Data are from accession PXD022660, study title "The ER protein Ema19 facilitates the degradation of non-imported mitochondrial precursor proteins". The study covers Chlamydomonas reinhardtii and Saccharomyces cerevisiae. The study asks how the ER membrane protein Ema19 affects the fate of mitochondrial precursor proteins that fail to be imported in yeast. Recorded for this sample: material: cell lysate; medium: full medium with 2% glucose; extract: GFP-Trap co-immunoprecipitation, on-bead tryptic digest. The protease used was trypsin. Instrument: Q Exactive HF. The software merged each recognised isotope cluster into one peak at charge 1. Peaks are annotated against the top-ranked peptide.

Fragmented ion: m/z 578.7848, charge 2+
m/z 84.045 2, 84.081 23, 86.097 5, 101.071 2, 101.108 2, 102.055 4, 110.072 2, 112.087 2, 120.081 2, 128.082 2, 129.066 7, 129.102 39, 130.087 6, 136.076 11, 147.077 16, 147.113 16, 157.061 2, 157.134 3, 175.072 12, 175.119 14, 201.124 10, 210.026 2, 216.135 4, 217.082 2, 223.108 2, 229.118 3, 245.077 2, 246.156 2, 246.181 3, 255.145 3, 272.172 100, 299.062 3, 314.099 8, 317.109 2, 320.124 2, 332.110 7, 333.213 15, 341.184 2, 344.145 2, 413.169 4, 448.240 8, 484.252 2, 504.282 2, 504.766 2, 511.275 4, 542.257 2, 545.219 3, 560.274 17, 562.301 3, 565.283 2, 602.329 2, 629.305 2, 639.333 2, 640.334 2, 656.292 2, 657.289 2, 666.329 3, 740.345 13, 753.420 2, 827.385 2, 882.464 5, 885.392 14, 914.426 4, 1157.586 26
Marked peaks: {"y1 +R": 175.12, "y2 +P": 272.17, "y4 +PD": 484.25, "b2 +DI": 229.12, "b3 +D": 344.15, "b5 +NS": 545.22, "b8 +KPD": 885.39, "y2-NH3": 255.15, "y6-H2O(2+)": 341.18, "b6-NH3": 656.29, "a2": 201.12, "DNS internal": 317.11, "immonium K-NH3": 84.08, "immonium L/I": 86.10, "immonium K": 101.11, "immonium R-NH3": 112.09}
First choice: DIDNSKPDPR
Chance of being right: 99%
Monoisotopic mass: 1155.5520 Da; Precursor error: +2.6 ppm; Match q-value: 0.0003; Species: Saccharomyces cerevisiae; Residues the ladder does not order: D1-I2, N4-S5, P7-D8